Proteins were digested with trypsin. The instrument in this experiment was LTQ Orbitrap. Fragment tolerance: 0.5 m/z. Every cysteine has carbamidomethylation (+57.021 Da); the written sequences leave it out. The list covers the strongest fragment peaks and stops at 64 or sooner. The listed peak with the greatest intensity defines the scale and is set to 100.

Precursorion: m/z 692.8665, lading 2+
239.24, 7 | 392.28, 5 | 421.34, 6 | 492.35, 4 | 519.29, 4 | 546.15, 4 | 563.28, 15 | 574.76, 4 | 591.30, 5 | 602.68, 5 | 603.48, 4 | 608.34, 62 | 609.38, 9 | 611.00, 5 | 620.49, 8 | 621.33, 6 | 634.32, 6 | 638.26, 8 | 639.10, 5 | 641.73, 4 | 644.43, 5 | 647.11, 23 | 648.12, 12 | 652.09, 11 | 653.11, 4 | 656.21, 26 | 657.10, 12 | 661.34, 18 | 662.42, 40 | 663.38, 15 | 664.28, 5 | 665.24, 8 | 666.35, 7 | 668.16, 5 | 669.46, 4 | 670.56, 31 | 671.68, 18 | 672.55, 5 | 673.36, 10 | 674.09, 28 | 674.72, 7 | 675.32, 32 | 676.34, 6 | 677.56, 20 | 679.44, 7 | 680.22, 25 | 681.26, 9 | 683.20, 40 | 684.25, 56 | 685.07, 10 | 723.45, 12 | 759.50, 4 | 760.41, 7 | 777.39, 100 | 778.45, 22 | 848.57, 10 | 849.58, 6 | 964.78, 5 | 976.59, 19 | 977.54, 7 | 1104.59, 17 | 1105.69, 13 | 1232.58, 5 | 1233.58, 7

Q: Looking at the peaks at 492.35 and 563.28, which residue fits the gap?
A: They sit 70.93 apart, and that matches alanine (A) (residue mass 71.04).

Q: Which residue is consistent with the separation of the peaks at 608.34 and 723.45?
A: The peaks are 115.11 apart, matching aspartate (D) with residue mass 115.03.

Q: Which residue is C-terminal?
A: The residue is lysine (K).

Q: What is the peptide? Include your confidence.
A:
1) R(+6.02)EEAAVDAQQQK(+6.02) - 0.99

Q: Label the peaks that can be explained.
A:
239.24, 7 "none" | 392.28, 5 "y(3)-NH3" | 421.34, 6 "b(3)" | 492.35, 4 "b(4)" | 519.29, 4 "y(4)-H2O" | 546.15, 4 "none" | 563.28, 15 "b(5)" | 574.76, 4 "none" | 591.30, 5 "y(5)-NH3" | 602.68, 5 "none" | 603.48, 4 "none" | 608.34, 62 "y(5)" | 609.38, 9 "y(5) iso1" | 611.00, 5 "none" | 620.49, 8 "none" | 621.33, 6 "none" | 634.32, 6 "none" | 638.26, 8 "none" | 639.10, 5 "none" | 641.73, 4 "none" | 644.43, 5 "b(6)-H2O" | 647.11, 23 "none" | 648.12, 12 "none" | 652.09, 11 "none" | 653.11, 4 "none" | 656.21, 26 "none" | 657.10, 12 "none" | 661.34, 18 "none" | 662.42, 40 "b(6)" | 663.38, 15 "b(6) iso1" | 664.28, 5 "none" | 665.24, 8 "none" | 666.35, 7 "none" | 668.16, 5 "none" | 669.46, 4 "none" | 670.56, 31 "none" | 671.68, 18 "none" | 672.55, 5 "none" | 673.36, 10 "none" | 674.09, 28 "none" | 674.72, 7 "none" | 675.32, 32 "none" | 676.34, 6 "none" | 677.56, 20 "none" | 679.44, 7 "none" | 680.22, 25 "none" | 681.26, 9 "none" | 683.20, 40 "none" | 684.25, 56 "precursor-H2O²⁺" | 685.07, 10 "none" | 723.45, 12 "y(6)" | 759.50, 4 "b(7)-H2O" | 760.41, 7 "b(7)-NH3" | 777.39, 100 "b(7)" | 778.45, 22 "b(7) iso1" | 848.57, 10 "b(8)" | 849.58, 6 "b(8) iso1" | 964.78, 5 "none" | 976.59, 19 "b(9)" | 977.54, 7 "b(9) iso1" | 1104.59, 17 "b(10)" | 1105.69, 13 "b(10) iso1" | 1232.58, 5 "b(11)" | 1233.58, 7 "none"

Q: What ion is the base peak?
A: m/z 777.39 is assigned as b(7), that is, the first 7 residues (REEAAVD), charge 1+.

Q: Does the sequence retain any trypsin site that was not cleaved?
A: It has none.

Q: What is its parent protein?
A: Plectin (Plec, Q9QXS1), residues 1549 to 1560.

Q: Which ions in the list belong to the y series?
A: y5 and y6.